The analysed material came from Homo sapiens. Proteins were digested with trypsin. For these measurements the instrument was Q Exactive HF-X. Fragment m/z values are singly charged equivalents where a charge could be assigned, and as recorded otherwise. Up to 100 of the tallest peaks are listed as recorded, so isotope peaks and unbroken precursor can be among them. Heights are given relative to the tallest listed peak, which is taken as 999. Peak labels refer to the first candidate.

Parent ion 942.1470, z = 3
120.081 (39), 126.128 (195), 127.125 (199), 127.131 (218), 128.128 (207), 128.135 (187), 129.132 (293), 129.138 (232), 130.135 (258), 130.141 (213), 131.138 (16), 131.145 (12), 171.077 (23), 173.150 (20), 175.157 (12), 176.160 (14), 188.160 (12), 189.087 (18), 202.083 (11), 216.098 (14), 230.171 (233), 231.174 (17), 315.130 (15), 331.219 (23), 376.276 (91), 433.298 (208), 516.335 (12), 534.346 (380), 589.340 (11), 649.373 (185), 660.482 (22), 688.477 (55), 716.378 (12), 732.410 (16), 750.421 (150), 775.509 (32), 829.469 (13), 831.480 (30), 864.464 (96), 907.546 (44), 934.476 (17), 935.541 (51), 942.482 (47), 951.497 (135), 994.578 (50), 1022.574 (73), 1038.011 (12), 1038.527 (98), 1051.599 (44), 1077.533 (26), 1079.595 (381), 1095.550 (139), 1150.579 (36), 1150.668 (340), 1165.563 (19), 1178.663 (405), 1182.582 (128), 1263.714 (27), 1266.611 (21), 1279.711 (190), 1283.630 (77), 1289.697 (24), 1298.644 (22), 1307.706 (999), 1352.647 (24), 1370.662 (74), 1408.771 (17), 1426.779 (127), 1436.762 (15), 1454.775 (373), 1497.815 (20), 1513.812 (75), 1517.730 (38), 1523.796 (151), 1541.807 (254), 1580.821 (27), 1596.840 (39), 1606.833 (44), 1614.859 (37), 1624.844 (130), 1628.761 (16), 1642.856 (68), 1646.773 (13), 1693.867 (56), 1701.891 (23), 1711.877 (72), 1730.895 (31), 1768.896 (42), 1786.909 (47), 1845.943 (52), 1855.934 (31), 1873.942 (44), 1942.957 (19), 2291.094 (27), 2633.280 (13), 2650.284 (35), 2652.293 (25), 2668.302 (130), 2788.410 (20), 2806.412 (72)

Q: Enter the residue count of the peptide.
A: Its length is 21 residues.

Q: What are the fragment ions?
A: 120.081 is Imm-F, 126.128 is reporter ion, 127.125 is reporter ion, 127.131 is reporter ion, 128.128 is reporter ion, 128.135 is reporter ion, 129.132 is reporter ion, 129.138 is reporter ion, 130.135 is reporter ion, 130.141 is reporter ion, 131.138 is reporter ion, 131.145 is reporter ion, 171.077 is internal-ST-H2O, 189.087 is internal-ST, 202.083 is internal-SN, 216.098 is internal-NT, 230.171 is whole tag, 231.174 is whole tag iso1, 331.219 is b1, 376.276 is y1, 433.298 is y2, 516.335 is y3-H2O, 534.346 is y3, 649.373 is y4, 660.482 is a2, 688.477 is b2, 732.410 is y5-H2O, 750.421 is y5, 775.509 is b3, 864.464 is y6, 907.546 is a4, 934.476 is y7-NH3, 935.541 is b4, 951.497 is y7, 994.578 is a5, 1022.574 is b5, 1038.011 is b16 2+, 1038.527 is y8, 1051.599 is a6, 1077.533 is y9-H2O, 1079.595 is b6, 1095.550 is y9, 1150.668 is a7, 1165.563 is y10-NH3, 1178.663 is b7, 1182.582 is y10, 1266.611 is y11-NH3, 1279.711 is a8, 1283.630 is y11, 1289.697 is b8-H2O, 1307.706 is b8, 1352.647 is y12-H2O, 1370.662 is y12, 1426.779 is a9, 1436.762 is b9-H2O, 1454.775 is b9, 1513.812 is a10, 1517.730 is y13, 1523.796 is b10-H2O, 1541.807 is b10, 1614.859 is a11, 1624.844 is b11-H2O, 1628.761 is y14-H2O, 1642.856 is b11, 1646.773 is y14, 1711.877 is b12-H2O, 1768.896 is b13-H2O, 1786.909 is b13, 1845.943 is a14, 1855.934 is b14-H2O, 1873.942 is b14, 1942.957 is b15-H2O, 2291.094 is b18

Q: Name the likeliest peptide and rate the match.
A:
1. [+229.1629]-TK[+229.1629]SC[+57.0215]SGVEFSTSGSSNTDTGK[+229.1629] (high)

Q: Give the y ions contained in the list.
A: y1, y2, y3, y4, y5, y6, y7, y8, y9, y10, y11, y12, y13 and y14.

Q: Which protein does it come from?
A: Non-selective voltage-gated ion channel VDAC2 (VDAC2, P45880), residues 44 to 64.